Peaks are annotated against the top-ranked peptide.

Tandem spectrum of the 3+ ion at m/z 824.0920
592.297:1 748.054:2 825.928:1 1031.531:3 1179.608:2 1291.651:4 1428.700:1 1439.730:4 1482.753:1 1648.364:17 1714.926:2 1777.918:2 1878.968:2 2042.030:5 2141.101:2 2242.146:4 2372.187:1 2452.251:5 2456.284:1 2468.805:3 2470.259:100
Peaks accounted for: 1031.531 y9 | 1291.651 y11 +PY | 1428.700 y12 +H | 1777.918 y15 +HVL | 2042.030 y17 +YT | 2141.101 y18 +V | 2242.146 y19 +T | 748.054 y19^3+ | 592.297 b5 | 1179.608 b10 | 1439.730 b12 +PY | 1878.968 b16 | 2470.259 precursor
Candidates, best first:
* VETVYTHVLHPYPTQITQSEK - very likely
Mods: none | Molecular formula: C112H172N28O35 | Error: +0.1 ppm | Explained intensity: 80% | Cleavages seen: 9 of 20 | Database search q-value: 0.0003 | From protein: Dolichyl-diphosphooligosaccharide--protein glycosyltransferase subunit 1 (Rpn1, Q91YQ5) | Residues: 132-152 | Neutral mass: 2469.254 Da | Specificity: one end was not made by the enzyme | Residues the ladder does not order: V1-E2, H7-L9, P11-Y12, P13-I16, T17-K21

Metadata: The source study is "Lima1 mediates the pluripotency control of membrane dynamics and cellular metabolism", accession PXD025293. Derived from Mus musculus. Sample conditions: treatment: proximity-dependent biotinylation of Lima1 interactors; extract: anti-biotin antibody enrichment of biotinylated peptides. Digest: trypsin. The peptides were measured on timsTOF Pro. Charge deconvolution was applied to those fragments whose charge was readable.